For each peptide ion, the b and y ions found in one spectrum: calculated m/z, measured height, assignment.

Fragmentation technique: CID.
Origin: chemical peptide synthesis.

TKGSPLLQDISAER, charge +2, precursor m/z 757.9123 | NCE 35
1. 230.150=44 = b2
2. 287.171=19 = b3
3. 304.162=19 = y2
4. 349.216=4 = b7++
5. 374.203=137 = b4
6. 375.199=54 = y3
7. 413.245=5 = b8++
8. 462.231=154 = y4
9. 466.246=7 = y8++
10. 471.256=18 = b5
11. 522.788=5 = y9++
12. 527.301=7 = b10++
13. 571.314=130 = y10++
14. 575.315=481 = y5
15. 584.340=61 = b6
16. 606.335=12 = b12++
17. 614.830=15 = y11++
18. 643.341=23 = y12++
19. 670.856=14 = b13++
20. 690.342=255 = y6
21. 697.424=190 = b7
22. 707.388=136 = y13++
23. 818.400=370 = y7
24. 825.483=77 = b8
25. 931.484=294 = y8
26. 940.510=296 = b9
27. 1044.568=75 = y9
28. 1053.594=79 = b10
29. 1140.626=31 = b11
30. 1141.621=1000 = y10
31. 1211.663=27 = b12
32. 1228.653=135 = y11
33. 1285.675=681 = y12
34. 1340.706=77 = b13

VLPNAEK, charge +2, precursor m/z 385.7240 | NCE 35
1. 147.113=825 = y1
2. 213.160=543 = b2
3. 231.121=80 = y4++
4. 276.155=196 = y2
5. 310.213=681 = b3
6. 336.190=283 = y6++
7. 347.193=198 = y3
8. 424.255=320 = b4
9. 461.235=649 = y4
10. 558.288=258 = y5
11. 624.335=1000 = b6
12. 671.372=11 = y6

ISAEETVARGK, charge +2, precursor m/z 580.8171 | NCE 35
1. 201.123=79 = b2
2. 204.134=49 = y2
3. 272.160=23 = b3
4. 316.198=6 = y6++
5. 360.235=126 = y3
6. 380.719=48 = y7++
7. 401.203=66 = b4
8. 431.272=323 = y4
9. 445.241=79 = y8++
10. 479.254=23 = b9++
11. 480.759=806 = y9++
12. 524.275=1000 = y10++
13. 530.246=318 = b5
14. 530.341=318 = y5
15. 631.293=562 = b6
16. 631.389=562 = y6
17. 730.362=26 = b7
18. 760.431=515 = y7
19. 801.399=9 = b8
20. 889.474=228 = y8
21. 957.500=183 = b9
22. 960.511=240 = y9
23. 1014.521=61 = b10
24. 1047.543=93 = y10

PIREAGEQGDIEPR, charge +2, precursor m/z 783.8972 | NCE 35
1. 272.172=339 = y2
2. 367.245=35 = b3
3. 377.198=2 = b7++
4. 401.214=33 = y3
5. 441.227=4 = b8++
6. 469.738=10 = b9++
7. 472.228=10 = y8++
8. 496.288=44 = b4
9. 514.298=590 = y4
10. 527.252=21 = b10++
11. 536.257=9 = y10++
12. 624.346=19 = b6
13. 629.325=21 = y5
14. 648.315=12 = b12++
15. 678.829=46 = y12++
16. 686.347=58 = y6
17. 696.841=23 = b13++
18. 735.371=54 = y13++
19. 753.389=199 = b7
20. 814.405=135 = y7
21. 881.448=19 = b8
22. 938.469=18 = b9
23. 943.448=24 = y8
24. 1000.469=60 = y9
25. 1053.496=1000 = b10
26. 1071.506=69 = y10
27. 1166.580=59 = b11
28. 1200.549=92 = y11
29. 1295.623=585 = b12
30. 1356.650=1 = y12
31. 1392.675=18 = b13

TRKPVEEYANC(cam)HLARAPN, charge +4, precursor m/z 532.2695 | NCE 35
1. 161.773=1 = b4+++
2. 193.629=6 = b3++
3. 229.130=11 = y4++
4. 230.114=122 = y2
5. 242.156=26 = b4++
6. 258.156=82 = b2
7. 260.149=8 = y7+++
8. 291.690=113 = b5++
9. 301.151=72 = y3
10. 321.190=19 = y6++
11. 335.178=6 = b8+++
12. 351.507=4 = y9+++
13. 356.211=110 = b6++
14. 375.186=11 = y10+++
15. 386.251=104 = b3
16. 389.720=173 = y7++
17. 396.872=24 = b10+++
18. 420.732=154 = b7++
19. 429.540=29 = y11+++
20. 450.215=114 = b11+++
21. 457.252=214 = y4
22. 469.735=260 = y8++
23. 472.554=38 = y12+++
24. 483.304=86 = b4
25. 495.902=1000 = b12+++
26. 502.264=196 = b8++
27. 515.569=135 = y13+++
28. 526.756=6 = y9++
29. 528.289=17 = y5
30. 533.596=12 = b13+++
31. 537.783=53 = b9++
32. 548.591=11 = y14+++
33. 557.275=58 = b14+++
34. 562.275=238 = y10++
35. 580.942=123 = y15+++
36. 582.372=183 = b5
37. 594.804=221 = b10++
38. 609.309=90 = b15+++
39. 623.641=133 = y16+++
40. 632.988=665 = b16+++
41. 641.373=740 = y6
42. 643.807=400 = y11++
43. 665.339=931 = b17+++
44. 674.819=349 = b11++
45. 675.674=277 = y17+++
46. 708.328=400 = y12++
47. 711.415=66 = b6
48. 743.349=310 = b12++
49. 772.849=181 = y13++
50. 778.432=112 = y7
51. 822.383=14 = y14++
52. 835.409=12 = b14++
53. 840.457=41 = b7
54. 913.460=3 = b15++
55. 934.957=6 = y16++
56. 938.463=18 = y8
57. 948.979=2 = b16++
58. 997.505=2 = b17++
59. 1003.521=9 = b8
60. 1052.505=10 = y9
61. 1074.558=9 = b9
62. 1123.542=4 = y10
63. 1188.601=10 = b10
64. 1348.631=1 = b11

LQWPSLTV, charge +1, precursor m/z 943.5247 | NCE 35
1. 332.218=3 = y3
2. 428.229=58 = b3
3. 516.303=918 = y5
4. 525.282=18 = b4
5. 612.314=38 = b5
6. 702.382=1000 = y6
7. 725.398=802 = b6
8. 826.446=512 = b7
9. 830.441=8 = y7

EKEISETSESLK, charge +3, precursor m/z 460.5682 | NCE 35
1. 147.113=140 = y1
2. 194.097=1 = b3++
3. 238.639=10 = y4++
4. 250.639=13 = b4++
5. 258.145=80 = b2
6. 260.197=358 = y2
7. 282.155=122 = y5++
8. 294.155=26 = b5++
9. 332.679=802 = y6++
10. 347.229=162 = y3
11. 358.677=108 = b6++
12. 387.187=27 = b3
13. 397.201=190 = y7++
14. 409.201=96 = b7++
15. 440.717=277 = y8++
16. 476.271=862 = y4
17. 497.259=26 = y9++
18. 500.271=60 = b4
19. 517.238=27 = b9++
20. 561.780=59 = y10++
21. 563.304=866 = y5
22. 617.296=573 = b11++
23. 664.351=1000 = y6
24. 716.346=83 = b6
25. 793.394=129 = y7
26. 817.394=17 = b7
27. 880.426=4 = y8
28. 904.426=3 = b8
29. 993.510=1 = y9

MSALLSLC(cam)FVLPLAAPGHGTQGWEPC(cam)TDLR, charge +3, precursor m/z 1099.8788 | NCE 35
1. 381.184=1 = y6++
2. 403.201=13 = b4
3. 403.230=13 = y3
4. 504.278=2 = y4
5. 516.285=23 = b5
6. 567.256=28 = y9++
7. 603.317=20 = b6
8. 631.285=6 = y10++
9. 664.308=9 = y5
10. 710.320=13 = y12++
11. 716.401=45 = b7
12. 761.361=121 = y6
13. 807.360=6 = y14++
14. 855.886=231 = y15++
15. 876.432=38 = b8
16. 890.404=40 = y7
17. 891.405=195 = y16++
18. 926.923=90 = y17++
19. 940.002=3 = b18++
20. 968.513=38 = b19++
21. 983.465=21 = y18++
22. 1019.037=17 = b20++
23. 1023.500=36 = b9
24. 1031.992=582 = y19++
25. 1076.483=35 = y8
26. 1088.534=404 = y20++
27. 1111.577=7 = b22++
28. 1122.569=64 = b10
29. 1133.504=41 = y9
30. 1138.068=273 = y21++
31. 1204.616=35 = b23++
32. 1211.602=383 = y22++
33. 1235.653=103 = b11
34. 1261.563=40 = y10
35. 1269.138=63 = b24++
36. 1291.618=1000 = y23++
37. 1332.705=19 = b12
38. 1348.160=137 = y24++
39. 1362.611=18 = y11
40. 1391.676=961 = y25++
41. 1397.679=25 = b26++
42. 1419.632=34 = y12
43. 1445.790=11 = b13
44. 1448.203=153 = b27++
45. 1448.218=153 = y26++
46. 1504.760=38 = y27++
47. 1505.717=23 = b28++
48. 1516.827=21 = b14
49. 1540.278=6 = y28++
50. 1556.691=10 = y13
51. 1562.259=39 = b29++
52. 1583.794=6 = y29++
53. 1587.864=29 = b15
54. 1613.713=4 = y14
55. 1710.765=28 = y15
56. 1741.938=2 = b17
57. 1781.802=7 = y16
58. 1852.839=7 = y17
59. 1878.997=4 = b18
60. 1965.924=3 = y18

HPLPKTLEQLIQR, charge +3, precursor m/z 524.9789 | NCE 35
1. 174.605=1 = b3++
2. 175.119=27 = y1
3. 208.634=2 = y3++
4. 223.132=2 = b4++
5. 235.119=83 = b2
6. 265.176=3 = y4++
7. 287.179=5 = b5++
8. 303.178=54 = y2
9. 329.206=19 = y5++
10. 337.703=7 = b6++
11. 348.203=31 = b3
12. 393.727=10 = y6++
13. 394.245=20 = b7++
14. 416.262=140 = y3
15. 445.256=26 = b4
16. 450.269=44 = y7++
17. 458.766=15 = b8++
18. 500.793=19 = y8++
19. 529.346=40 = y4
20. 564.840=22 = y9++
21. 573.351=24 = b5
22. 579.338=32 = b10++
23. 613.367=310 = y10++
24. 635.880=16 = b11++
25. 657.404=159 = y5
26. 669.909=100 = y11++
27. 674.398=4 = b6
28. 699.909=22 = b12++
29. 718.435=1000 = y12++
30. 786.447=115 = y6
31. 787.482=48 = b7
32. 899.531=38 = y7
33. 916.525=3 = b8
34. 1000.579=29 = y8
35. 1044.584=1 = b9
36. 1128.674=2 = y9
37. 1157.668=1 = b10
38. 1225.726=9 = y10
39. 1270.752=1 = b11

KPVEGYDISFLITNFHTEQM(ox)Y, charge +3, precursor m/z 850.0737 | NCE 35
1. 325.223=13 = b3
2. 329.117=110 = y2
3. 395.193=4 = b7++
4. 454.266=18 = b4
5. 457.175=72 = y3
6. 486.200=10 = y7++
7. 495.251=12 = b9++
8. 511.287=12 = b5
9. 543.221=22 = y8++
10. 568.785=47 = b10++
11. 586.218=20 = y4
12. 593.745=29 = y9++
13. 625.327=114 = b11++
14. 650.287=61 = y10++
15. 674.351=24 = b6
16. 681.869=156 = b12++
17. 687.265=86 = y5
18. 706.829=32 = y11++
19. 732.393=172 = b13++
20. 780.364=79 = y12++
21. 824.324=130 = y6
22. 862.948=67 = b15++
23. 880.422=11 = y14++
24. 902.462=36 = b8
25. 931.478=201 = b16++
26. 937.935=12 = y15++
27. 971.393=149 = y7
28. 982.002=74 = b17++
29. 989.494=28 = b9
30. 1019.467=14 = y16++
31. 1046.523=562 = b18++
32. 1085.436=146 = y8
33. 1110.552=1000 = b19++
34. 1112.499=45 = y18++
35. 1136.562=73 = b10
36. 1184.070=417 = b20++
37. 1186.483=168 = y9
38. 1210.559=17 = y20++
39. 1249.646=78 = b11
40. 1299.567=71 = y10
41. 1362.730=33 = b12
42. 1412.651=9 = y11
43. 1463.778=6 = b13
44. 1559.720=1 = y12
45. 1724.889=1 = b15
46. 1759.836=1 = y14
47. 1861.948=1 = b16
48. 1962.996=1 = b17

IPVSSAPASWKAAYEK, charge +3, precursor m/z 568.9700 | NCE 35
1. 211.144=57 = b2
2. 220.113=1 = y3++
3. 255.632=3 = y4++
4. 276.155=6 = y2
5. 291.150=2 = y5++
6. 310.213=31 = b3
7. 355.198=8 = y6++
8. 397.245=13 = b4
9. 439.219=21 = y3
10. 448.237=10 = y7++
11. 484.277=23 = b5
12. 491.753=14 = y8++
13. 510.256=22 = y4
14. 555.314=58 = b6
15. 562.809=41 = b11++
16. 575.798=74 = y10++
17. 581.293=45 = y5
18. 598.327=16 = b12++
19. 611.317=63 = y11++
20. 652.366=19 = b7
21. 654.833=196 = y12++
22. 698.349=1000 = y13++
23. 709.388=42 = y6
24. 715.377=21 = b14++
25. 723.404=38 = b8
26. 747.883=808 = y14++
27. 779.899=18 = b15++
28. 796.409=414 = y15++
29. 810.436=16 = b9
30. 895.467=11 = y7
31. 982.499=11 = y8
32. 996.515=12 = b10
33. 1053.536=4 = y9
34. 1124.610=2 = b11
35. 1150.589=27 = y10
36. 1221.626=1 = y11
37. 1308.658=1 = y12
38. 1395.690=1 = y13
39. 1429.747=1 = b14

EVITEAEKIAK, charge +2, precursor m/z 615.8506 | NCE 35
1. 218.150=80 = y2
2. 229.118=177 = b2
3. 294.689=1 = y5++
4. 330.208=17 = y6++
5. 331.234=105 = y3
6. 342.202=63 = b3
7. 394.729=24 = y7++
8. 443.250=38 = b4
9. 445.253=272 = y8++
10. 450.737=11 = b8++
11. 459.329=234 = y4
12. 501.795=1000 = y9++
13. 507.279=6 = b9++
14. 542.798=9 = b10++
15. 551.329=148 = y10++
16. 572.293=33 = b5
17. 588.372=177 = y5
18. 643.330=40 = b6
19. 659.409=538 = y6
20. 772.372=63 = b7
21. 788.451=438 = y7
22. 889.499=916 = y8
23. 900.467=46 = b8
24. 1002.583=377 = y9
25. 1013.551=119 = b9
26. 1084.589=145 = b10
27. 1101.651=5 = y10